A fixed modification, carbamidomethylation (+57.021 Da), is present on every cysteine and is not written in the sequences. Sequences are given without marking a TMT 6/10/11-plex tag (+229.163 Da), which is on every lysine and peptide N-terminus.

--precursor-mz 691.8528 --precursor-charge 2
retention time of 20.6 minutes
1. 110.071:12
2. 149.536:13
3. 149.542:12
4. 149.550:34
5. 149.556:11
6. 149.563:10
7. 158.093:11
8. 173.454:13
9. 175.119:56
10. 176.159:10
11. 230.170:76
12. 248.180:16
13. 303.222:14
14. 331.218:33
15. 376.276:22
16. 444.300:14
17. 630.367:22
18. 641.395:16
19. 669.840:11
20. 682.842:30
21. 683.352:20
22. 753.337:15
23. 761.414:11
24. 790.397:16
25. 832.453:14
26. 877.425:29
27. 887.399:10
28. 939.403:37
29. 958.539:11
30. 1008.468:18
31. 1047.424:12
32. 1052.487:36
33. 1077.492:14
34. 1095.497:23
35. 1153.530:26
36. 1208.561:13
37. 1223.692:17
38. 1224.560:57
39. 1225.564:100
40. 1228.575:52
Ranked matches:
- TIGECSMSLR (0.99)
PTMs: only the fixed ones
Calculated monoisotopic mass: 1381.6897 Da
Precursor error: +1.0 ppm
Share of listed intensity explained: 46%
Backbone bonds with an ion: 8 of 9
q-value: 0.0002
Fragment annotation: 175.12 (y1) | 753.34 (y6) | 939.40 (y8) | 1052.49 (y9) | 331.22 (b1) | 444.30 (b2) | 630.37 (b4) | 790.40 (b5) | 877.43 (b6) | 1008.47 (b7) | 1095.50 (b8) | 158.09 (y1-NH3) | 1077.49 (b8-H2O) | 303.22 (a1) | 682.84 (precursor-H2O^2) | 230.17 (cleaved tag)

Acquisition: The sample is from Homo sapiens. Conditions of this sample: material: sperm from semen; clinical group: normal. Digested with trypsin. Precursors were fragmented using HCD; instrument: Orbitrap Fusion.